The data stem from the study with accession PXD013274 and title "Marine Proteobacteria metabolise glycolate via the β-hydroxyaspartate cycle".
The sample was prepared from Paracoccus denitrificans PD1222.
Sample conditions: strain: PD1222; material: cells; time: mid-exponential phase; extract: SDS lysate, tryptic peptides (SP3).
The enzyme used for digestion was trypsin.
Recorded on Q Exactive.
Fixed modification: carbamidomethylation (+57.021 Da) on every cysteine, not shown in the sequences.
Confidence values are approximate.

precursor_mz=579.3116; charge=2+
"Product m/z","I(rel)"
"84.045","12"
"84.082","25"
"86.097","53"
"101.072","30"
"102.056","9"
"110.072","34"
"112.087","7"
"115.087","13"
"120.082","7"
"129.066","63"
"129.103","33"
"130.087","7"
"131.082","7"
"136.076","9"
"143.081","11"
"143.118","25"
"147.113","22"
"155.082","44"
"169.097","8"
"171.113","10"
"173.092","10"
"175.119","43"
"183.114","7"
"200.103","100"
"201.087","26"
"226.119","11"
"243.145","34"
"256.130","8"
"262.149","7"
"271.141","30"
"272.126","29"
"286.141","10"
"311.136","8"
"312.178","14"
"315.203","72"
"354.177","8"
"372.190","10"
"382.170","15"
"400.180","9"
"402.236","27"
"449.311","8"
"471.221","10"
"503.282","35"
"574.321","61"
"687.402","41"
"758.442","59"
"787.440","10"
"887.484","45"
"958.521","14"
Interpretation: AGAAEALATSPAK
P(correct): 0.99
Explained intensity: 82%
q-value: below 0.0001
Taxon: Paracoccus denitrificans
Precursor neutral mass: 1156.609 Da
Order not shown by the fragments: A1-G2, P11-A12
Assignments: 84.05 [immonium E-H2O] | 84.08 [immonium K-NH3] | 86.10 [immonium L/I] | 101.07 [a2] | 102.06 [immonium E] | 115.09 [int. AA-CO] | 129.07 [b2] | 129.10 [y1-H2O] | 130.09 [y1-NH3] | 143.08 [int. AA] | 147.11 [y1] | 155.08 [int. AT-H2O] | 169.10 [int. PA] | 173.09 [int. AT] | 200.10 [b3] | 201.09 [int. AE] | 243.15 [a4] | 256.13 [int. SPA] | 271.14 [b4] | 272.13 [int. AAE] | 286.14 [int. TSP] | 315.20 [y3] | 372.19 [a5] | 382.17 [b5-H2O] | 400.18 [b5] | 402.24 [y4] | 471.22 [b6] | 503.28 [y5] | 574.32 [y6] | 687.40 [y7] | 758.44 [y8] | 887.48 [y9] | 958.52 [y10]